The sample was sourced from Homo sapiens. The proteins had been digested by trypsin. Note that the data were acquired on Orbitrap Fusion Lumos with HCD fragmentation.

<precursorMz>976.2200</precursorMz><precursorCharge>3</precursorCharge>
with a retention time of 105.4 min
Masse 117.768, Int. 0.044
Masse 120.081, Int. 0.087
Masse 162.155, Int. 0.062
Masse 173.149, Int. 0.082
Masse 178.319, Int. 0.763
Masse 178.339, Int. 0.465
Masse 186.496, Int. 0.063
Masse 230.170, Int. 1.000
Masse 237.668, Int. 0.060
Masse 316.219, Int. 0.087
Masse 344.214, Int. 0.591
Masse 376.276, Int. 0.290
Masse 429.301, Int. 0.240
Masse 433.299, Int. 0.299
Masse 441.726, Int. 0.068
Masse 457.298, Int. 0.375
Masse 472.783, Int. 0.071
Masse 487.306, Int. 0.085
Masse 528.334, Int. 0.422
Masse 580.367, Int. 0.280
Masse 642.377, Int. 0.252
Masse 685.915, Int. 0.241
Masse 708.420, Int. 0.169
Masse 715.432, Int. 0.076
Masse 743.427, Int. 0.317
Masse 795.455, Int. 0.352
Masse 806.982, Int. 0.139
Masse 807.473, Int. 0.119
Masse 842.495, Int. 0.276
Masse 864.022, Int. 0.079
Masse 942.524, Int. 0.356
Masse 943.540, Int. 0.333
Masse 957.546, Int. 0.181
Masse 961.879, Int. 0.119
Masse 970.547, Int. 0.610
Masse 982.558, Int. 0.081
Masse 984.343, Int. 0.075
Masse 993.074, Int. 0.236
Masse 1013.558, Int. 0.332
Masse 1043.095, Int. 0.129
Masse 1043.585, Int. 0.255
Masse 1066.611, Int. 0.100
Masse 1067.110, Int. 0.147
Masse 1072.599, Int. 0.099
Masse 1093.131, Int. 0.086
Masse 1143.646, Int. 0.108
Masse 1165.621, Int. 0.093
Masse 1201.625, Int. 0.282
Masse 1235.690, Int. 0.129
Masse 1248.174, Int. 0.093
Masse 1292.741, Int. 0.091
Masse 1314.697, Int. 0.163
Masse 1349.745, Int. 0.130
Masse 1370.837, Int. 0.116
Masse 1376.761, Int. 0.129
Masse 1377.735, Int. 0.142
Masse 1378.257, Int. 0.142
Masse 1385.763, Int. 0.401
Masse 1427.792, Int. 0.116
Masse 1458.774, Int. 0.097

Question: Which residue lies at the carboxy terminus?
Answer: K, lysine.

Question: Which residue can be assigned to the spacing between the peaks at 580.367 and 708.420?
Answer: The gap comes to 128.053. The residue that fits is glutamine (Q), residue mass 128.059.

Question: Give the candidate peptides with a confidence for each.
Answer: (tmt)-NLANTVTEEILEK(tmt)AFSQFGK(tmt) [99%]

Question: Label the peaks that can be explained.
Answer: 120.081 F immonium, 230.170 whole tag, 316.219 a(1), 344.214 b(1), 376.276 y(1), 429.301 a(2), 433.299 y(2), 457.298 b(2), 487.306 internal EK(tmt), 528.334 b(3), 580.367 y(3), 642.377 b(4), 685.915 y(8)²⁺, 708.420 y(4), 715.432 a(5), 743.427 b(5), 795.455 y(5), 806.982 y(10)²⁺, 842.495 b(6), 942.524 y(6), 943.540 b(7), 957.546 b(13)²⁺, 970.547 precursor-NH3³⁺, 993.074 b(14)²⁺, 1013.558 y(7), 1043.095 y(14)²⁺, 1066.611 b(15)²⁺, 1067.110 b(15)²⁺ 13C, 1072.599 b(8), 1165.621 b(17)-NH3²⁺, 1201.625 b(9), 1235.690 y(18)²⁺, 1314.697 b(10), 1370.837 y(8), 1427.792 b(11)

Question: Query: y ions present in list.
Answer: y1, y2, y3, y4, y5, y6, y7, y8, y10, y14 and y18.

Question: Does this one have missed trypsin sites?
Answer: 1, after K13.

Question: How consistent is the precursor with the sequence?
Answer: By calculation the m/z is 976.2213, which means an error of -1.3 ppm.

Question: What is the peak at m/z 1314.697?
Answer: Peak at m/z 1314.697, assigned b(10): the first 10 residues (NLANTVTEEI), charge 1+.